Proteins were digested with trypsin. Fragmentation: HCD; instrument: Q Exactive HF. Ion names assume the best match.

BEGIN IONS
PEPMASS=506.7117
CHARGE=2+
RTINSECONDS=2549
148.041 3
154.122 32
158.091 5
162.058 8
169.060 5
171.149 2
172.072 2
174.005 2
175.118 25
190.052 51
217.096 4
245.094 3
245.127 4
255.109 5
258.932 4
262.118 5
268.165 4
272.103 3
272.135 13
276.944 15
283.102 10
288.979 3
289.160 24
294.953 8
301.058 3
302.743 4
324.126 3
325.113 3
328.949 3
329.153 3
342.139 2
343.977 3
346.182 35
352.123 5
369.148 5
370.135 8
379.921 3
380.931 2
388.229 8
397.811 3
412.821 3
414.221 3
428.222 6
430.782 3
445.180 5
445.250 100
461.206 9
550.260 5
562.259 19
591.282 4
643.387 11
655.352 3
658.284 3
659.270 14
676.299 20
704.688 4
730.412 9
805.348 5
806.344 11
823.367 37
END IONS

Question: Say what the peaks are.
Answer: 175.118 = y1, 289.160 = y2, 346.182 = y3, 461.206 = y4, 562.259 = y5, 676.299 = y6, 823.367 = y7, 190.052 = b1, 158.091 = y1-NH3, 272.135 = y2-NH3, 329.153 = y3-NH3, 658.284 = y6-H2O, 659.270 = y6-NH3, 805.348 = y7-H2O, 806.344 = y7-NH3, 162.058 = a1, 172.072 = int(GN), 262.118 = int(FN)

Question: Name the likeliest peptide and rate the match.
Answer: (+42.01)-M(+15.99)FNTDGNR
Match confidence: firm, 99%

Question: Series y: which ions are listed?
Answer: y1, y2, y3, y4, y5, y6 and y7.

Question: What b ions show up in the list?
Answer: b1.

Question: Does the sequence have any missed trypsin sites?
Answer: The peptide contains none.